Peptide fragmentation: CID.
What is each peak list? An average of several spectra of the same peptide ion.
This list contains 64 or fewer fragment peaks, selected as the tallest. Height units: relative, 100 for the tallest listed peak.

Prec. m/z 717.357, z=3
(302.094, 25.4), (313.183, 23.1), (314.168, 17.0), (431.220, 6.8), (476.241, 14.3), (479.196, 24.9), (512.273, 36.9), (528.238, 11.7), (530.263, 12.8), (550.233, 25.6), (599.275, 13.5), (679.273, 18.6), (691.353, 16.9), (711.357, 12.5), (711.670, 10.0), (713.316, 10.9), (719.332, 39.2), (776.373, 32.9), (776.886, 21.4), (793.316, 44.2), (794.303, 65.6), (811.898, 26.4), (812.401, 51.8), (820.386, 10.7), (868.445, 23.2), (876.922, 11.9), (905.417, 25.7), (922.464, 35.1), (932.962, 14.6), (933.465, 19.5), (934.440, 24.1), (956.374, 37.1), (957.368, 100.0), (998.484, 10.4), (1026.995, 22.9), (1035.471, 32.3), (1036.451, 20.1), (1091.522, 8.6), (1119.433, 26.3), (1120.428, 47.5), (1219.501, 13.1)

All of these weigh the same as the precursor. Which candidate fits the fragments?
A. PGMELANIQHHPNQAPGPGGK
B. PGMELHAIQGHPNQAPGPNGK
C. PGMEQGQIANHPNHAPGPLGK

Which one? A, PGMELANIQHHPNQAPGPGGK. Looking at matched b and y ions, we get 13 for A, 6 for B and 4 for C.

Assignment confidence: very strong, 99%
Peak annotations:
int(ELA): 314.168
y6+: 512.273
b5+: 528.238
y11++: 530.263
b6+: 599.275
y8+: 711.357
p-NH3+++: 711.670
b7+: 713.316
y15++: 776.373
y15++ isotope: 776.886
y16++: 811.898
y17++: 868.445
y10-NH3+: 905.417
y10+: 922.464
y18++: 932.962
y18++ isotope: 933.465
y19++: 998.484
y20++: 1026.995
b10+: 1091.522